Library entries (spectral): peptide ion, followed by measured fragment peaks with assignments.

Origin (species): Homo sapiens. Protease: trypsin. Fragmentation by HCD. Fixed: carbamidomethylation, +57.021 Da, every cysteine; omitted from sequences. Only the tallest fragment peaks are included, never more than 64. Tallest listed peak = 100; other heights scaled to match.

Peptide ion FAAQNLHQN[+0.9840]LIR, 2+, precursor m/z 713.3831
110.072 4 Imm-H
120.081 25 Imm-F
175.120 49 y1
191.118 29 a2
200.104 10 AQ internal
219.113 50 b2
243.109 4 QN internal
271.109 4
288.204 23 y2
290.150 14 b3
307.176 10
314.146 13 AQN internal
391.219 9 y6^2
395.138 4
401.288 77 y3
418.211 5 b4
470.310 4
498.307 4 y4-H2O
504.784 11 y8^2
515.227 4 b5-NH3
516.315 56 y4
532.255 7 b5
551.791 3
559.808 17
560.307 24 y9-NH3^2
564.292 4
568.815 14 y9^2
570.286 4
574.295 8
586.813 4
595.815 4 y10-NH3^2
600.319 3
604.333 58 y10^2
624.328 24
627.344 11 y5-NH3
631.337 9 y11-NH3^2
639.851 27 y11^2
643.383 4
644.375 55 y5
645.358 20
645.839 8
667.274 7
696.366 9
704.411 18
704.874 49 prec-NH3^2
754.396 8
764.403 3 y6-NH3
765.373 4 b7-NH3
780.451 5
781.434 100 y6
783.411 11
799.424 4
800.427 4
879.356 18
894.518 37 y7
910.455 13 b8
991.531 9 y8-NH3
1008.568 47 y8
1025.483 15 b9
1119.592 10 y9-NH3
1136.615 17 y9
1138.563 9 b10
1207.652 21 y10
1251.628 6
Chance of being right: 99%

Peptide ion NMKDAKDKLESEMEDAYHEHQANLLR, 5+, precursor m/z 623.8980
218.095 30 a2
239.094 16
246.090 15 b2
295.103 20
348.711 25
361.186 30
401.287 15 y3
451.234 23 y11^3
460.255 15
466.238 14 b8^2
489.212 40 b4
489.578 23 y12^3
515.331 50 y4
525.975 19
526.584 17
559.296 60 y9^2
576.269 14 y14^3
586.365 53 y5
587.298 18 b10^2
613.282 14
613.688 16
616.890 16
617.090 21
617.301 21
617.668 16
620.289 23 prec-H2O^5
620.491 96 prec-NH3^5
620.693 100 prec-NH3^5 M+1
620.892 93 prec-NH3^5 M+2
621.096 41 prec-NH3^5 M+3
633.283 17
633.533 29
640.827 46 y10^2
651.037 14
651.288 20
657.564 17
657.820 22
664.379 32
676.348 45 y11^2
686.319 15
686.575 14
686.824 28 b12-NH3^2
695.337 64 b12^2
714.436 14
718.345 30
718.600 46
718.847 31
733.860 98 y12^2
751.110 16
751.360 15
760.856 40 b13^2
765.433 23
778.396 16
789.376 23 y13-H2O^2
789.879 32 y13-NH3^2
792.356 14
798.379 70 y13^2
801.351 28 b20^3
851.480 26 y7
863.899 37 y14^2
882.891 24 b15^2
918.421 17 b16^2
971.945 18 y16^2
980.529 18 y8
Chance of being right: 99%